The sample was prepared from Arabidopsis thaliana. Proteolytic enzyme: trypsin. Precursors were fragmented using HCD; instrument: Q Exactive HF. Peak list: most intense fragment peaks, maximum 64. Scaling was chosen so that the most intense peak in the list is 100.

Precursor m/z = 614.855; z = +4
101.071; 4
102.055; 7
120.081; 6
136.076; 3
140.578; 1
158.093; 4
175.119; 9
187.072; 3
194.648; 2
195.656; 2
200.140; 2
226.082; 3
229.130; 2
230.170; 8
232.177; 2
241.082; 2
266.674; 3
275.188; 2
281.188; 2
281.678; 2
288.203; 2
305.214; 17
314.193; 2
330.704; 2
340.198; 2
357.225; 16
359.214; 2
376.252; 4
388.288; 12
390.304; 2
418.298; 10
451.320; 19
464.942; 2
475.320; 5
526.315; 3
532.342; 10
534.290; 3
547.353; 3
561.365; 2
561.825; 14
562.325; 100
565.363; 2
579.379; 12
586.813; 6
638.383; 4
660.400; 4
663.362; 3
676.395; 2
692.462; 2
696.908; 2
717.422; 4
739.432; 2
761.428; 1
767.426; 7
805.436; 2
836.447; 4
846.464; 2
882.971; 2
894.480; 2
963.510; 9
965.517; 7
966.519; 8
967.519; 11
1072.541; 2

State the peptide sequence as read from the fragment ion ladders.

A neutral mass of 2455.391 Da follows from the precursor at m/z 614.855 with charge 4+.

y ladder, read from the C-terminal end, beginning with water plus a proton (19.018):
y1 451.320: +432.302 = K(+304.21)
y2 579.379: +128.059 = Q
y3 692.462: +113.083 = L/I
Mass difference, last y ion to MH+: 1763.94 = residues not identified by this step

b ladder, starting at 1.007 for a proton, read from the N-terminus:
b1 418.298: +417.291 = L/I with the terminal +304.21
b2 532.342: +114.044 = N
b3 660.400: +128.058 = Q
b4 717.422: +57.022 = G
b5 846.464: +129.042 = E

The complement of y 692.462 lies 918.48 from b 846.464: residues not identified by this step

These singly charged ions give only part of the sequence: [+304.2071]-LNQGE[918.48 Da]LQK[+304.2071]. L stands for leucine or isoleucine, which have the same mass.

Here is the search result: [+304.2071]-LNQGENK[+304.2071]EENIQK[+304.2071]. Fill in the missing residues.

Gap 918.48 -> NK[+304.2071]EEN (918.473)
Whole peptide: calculated 2455.385 Da, measured 2455.391.

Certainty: 0.99
Fragment matches: 101.071 [imm. Q], 102.055 [imm. E], 281.678 [y2-NH3 2+], 305.214 [whole tag], 390.304 [a1], 418.298 [b1], 451.320 [y1], 532.342 [b2], 561.365 [y2-H2O], 579.379 [y2], 660.400 [b3], 692.462 [y3], 696.908 [b7 2+], 717.422 [b4], 761.428 [b8 2+], 846.464 [b5], 882.971 [b10 2+]